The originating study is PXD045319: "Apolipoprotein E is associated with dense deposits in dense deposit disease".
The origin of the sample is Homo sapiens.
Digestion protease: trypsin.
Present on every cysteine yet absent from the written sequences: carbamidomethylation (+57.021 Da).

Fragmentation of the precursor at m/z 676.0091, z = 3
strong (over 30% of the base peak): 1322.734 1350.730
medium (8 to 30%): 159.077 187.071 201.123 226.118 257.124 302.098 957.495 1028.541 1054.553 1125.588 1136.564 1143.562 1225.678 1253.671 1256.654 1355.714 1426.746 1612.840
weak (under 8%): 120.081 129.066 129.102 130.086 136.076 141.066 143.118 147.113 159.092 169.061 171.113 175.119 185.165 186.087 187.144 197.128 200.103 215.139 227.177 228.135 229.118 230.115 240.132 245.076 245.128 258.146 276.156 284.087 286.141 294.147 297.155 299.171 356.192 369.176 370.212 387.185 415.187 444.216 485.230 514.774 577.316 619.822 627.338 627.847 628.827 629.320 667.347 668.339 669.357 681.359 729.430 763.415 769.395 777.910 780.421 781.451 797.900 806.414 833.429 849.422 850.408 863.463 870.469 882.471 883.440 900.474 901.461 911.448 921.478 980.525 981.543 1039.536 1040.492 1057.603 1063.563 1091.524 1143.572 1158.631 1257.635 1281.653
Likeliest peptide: GQ[Deamidated]DLGQAVLDAGHSVSTLEK
Posterior probability: 0.95
Modifications: deamidation on Q2
Formula: C85H140N24O33
Mass error: +2.0 ppm
Protein match: Laminin subunit alpha-5 (LAMA5, O15230)
Residues the ladder does not order: G1-Q2, S14-V15, S16-L18
Fragment ions: 129.102 [y1-H2O]; 130.086 [y1-NH3]; 147.113 [y1]; 159.077 [a2]; 169.061 [b2-H2O]; 187.071 [b2]; 257.124 [int GQA]; 258.146 [y2-H2O]; 276.156 [y2]; 284.087 [b3-H2O]; 286.141 [int DLG]; 299.171 [int LGQ]; 302.098 [b3]; 356.192 [int GQAV]; 387.185 [a4]; 415.187 [b4]; 514.774 [y10++]; 577.316 [y5]; 619.822 [y12-H2O++]; 628.827 [y12++]; 669.357 [y13-H2O++]; 763.415 [y7]; 769.395 [y15-NH3++]; 777.910 [y15++]; 797.900 [y16-NH3++]; 806.414 [y16++]; 882.471 [y8-H2O]; 883.440 [b9]; 900.474 [y8]; 957.495 [y9]; 1028.541 [y10]; 1143.562 [y11]; 1256.654 [y12]; 1355.714 [y13]; 1426.746 [y14]